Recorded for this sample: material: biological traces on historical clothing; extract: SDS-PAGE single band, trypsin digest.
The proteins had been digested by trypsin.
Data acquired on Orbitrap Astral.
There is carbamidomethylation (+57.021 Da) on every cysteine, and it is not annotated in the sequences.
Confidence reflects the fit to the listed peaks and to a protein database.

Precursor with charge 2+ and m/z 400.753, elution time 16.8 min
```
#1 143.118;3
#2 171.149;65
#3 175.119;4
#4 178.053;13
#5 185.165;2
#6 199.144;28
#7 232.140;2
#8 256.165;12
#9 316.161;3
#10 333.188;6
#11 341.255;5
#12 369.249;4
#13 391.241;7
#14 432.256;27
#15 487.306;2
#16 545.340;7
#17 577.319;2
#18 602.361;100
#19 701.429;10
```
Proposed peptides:
- VVGIVTGR (confidence 99%)
Mods: none
Molecular formula: C35H65N11O10
Calculated monoisotopic mass: 799.4916 Da
Intensity explained: 90%
Cleavages seen: 7 of 7
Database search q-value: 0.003
Observed mass: 799.491 Da
Specificity: one end was not made by the enzyme
Annotation: 171.15 a2; 175.12 y1; 199.14 b2; 232.14 y2; 256.17 b3; 316.16 y3-17; 333.19 y3; 341.26 a4; 369.25 b4; 432.26 y4; 545.34 y5; 602.36 y6; 701.43 y7